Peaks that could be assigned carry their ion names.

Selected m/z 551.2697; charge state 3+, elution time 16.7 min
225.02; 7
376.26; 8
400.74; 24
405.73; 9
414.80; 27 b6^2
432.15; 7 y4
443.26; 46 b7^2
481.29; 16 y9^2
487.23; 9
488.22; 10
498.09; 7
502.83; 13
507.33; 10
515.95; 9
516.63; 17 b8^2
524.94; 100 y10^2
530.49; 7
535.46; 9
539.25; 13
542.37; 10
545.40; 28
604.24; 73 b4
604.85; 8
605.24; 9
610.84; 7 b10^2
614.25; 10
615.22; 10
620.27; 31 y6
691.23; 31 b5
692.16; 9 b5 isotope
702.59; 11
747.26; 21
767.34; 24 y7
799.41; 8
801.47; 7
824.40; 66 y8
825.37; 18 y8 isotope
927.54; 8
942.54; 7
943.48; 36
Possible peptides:
1. (tmt)-AGMDSHGFGMASVR (confidence 99%)
Mods: a TMT 6/10/11-plex tag on the N-terminus
Intensity explained: 60%
Cleavages seen: 6 of 13
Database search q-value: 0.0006
Source protein: 2-amino-3-ketobutyrate coenzyme A ligase (kbl, P0AB78)
Taxon: Escherichia coli
Neutral mass: 1650.787 Da
Order not shown by the fragments: A1-D4, G9-M10, A11-R14

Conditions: Sample organism: Escherichia coli. The sample: strain: DH5-alpha; material: cell lysate digest; medium: LB broth. The digesting enzyme was trypsin. How were the spectra acquired? On Orbitrap Fusion, using CID. Fragments were measured at unit resolution, so match them within 0.5 m/z.